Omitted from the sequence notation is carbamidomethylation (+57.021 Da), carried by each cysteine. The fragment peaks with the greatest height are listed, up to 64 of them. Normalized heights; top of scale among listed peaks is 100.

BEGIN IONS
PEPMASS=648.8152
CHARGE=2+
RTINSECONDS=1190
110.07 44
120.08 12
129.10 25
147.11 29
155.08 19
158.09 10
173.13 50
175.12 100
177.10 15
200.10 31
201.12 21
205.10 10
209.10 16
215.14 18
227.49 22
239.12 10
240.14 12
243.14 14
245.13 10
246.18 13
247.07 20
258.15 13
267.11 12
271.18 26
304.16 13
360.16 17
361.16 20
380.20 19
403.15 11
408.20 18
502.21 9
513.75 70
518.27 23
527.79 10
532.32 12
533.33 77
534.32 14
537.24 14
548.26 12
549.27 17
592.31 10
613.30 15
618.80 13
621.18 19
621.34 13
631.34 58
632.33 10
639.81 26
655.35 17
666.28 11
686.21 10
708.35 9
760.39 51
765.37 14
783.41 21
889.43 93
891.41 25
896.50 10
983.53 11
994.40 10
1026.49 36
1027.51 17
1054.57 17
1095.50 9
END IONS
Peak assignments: 175.12 is y1; 518.27 is y4; 760.39 is y6; 889.43 is y7; 1026.49 is y8; 513.75 is y8^2; 549.27 is y9^2; 613.30 is y11^2; 200.10 is b3; 408.20 is b5; 537.24 is b6; 666.28 is b7; 158.09 is y1-NH3; 380.20 is a5; 639.81 is precursor-H2O^2; 110.07 is immonium H
Leading candidate: AGAAHEELQQSR (99%)
PTMs: none
Precursor error: -4.6 ppm
Explained intensity: 40%
Cleavages seen: 8 of 11
Specificity: one end was not made by the enzyme
Order taken from the database: G2-A3, Q9-S11

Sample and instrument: The biological material was derived from Bos taurus. Experimental condition: strain: Holstein; material: rumen epithelium. The protease here was trypsin. For these measurements the instrument was Q Exactive HF and fragmentation was done by HCD.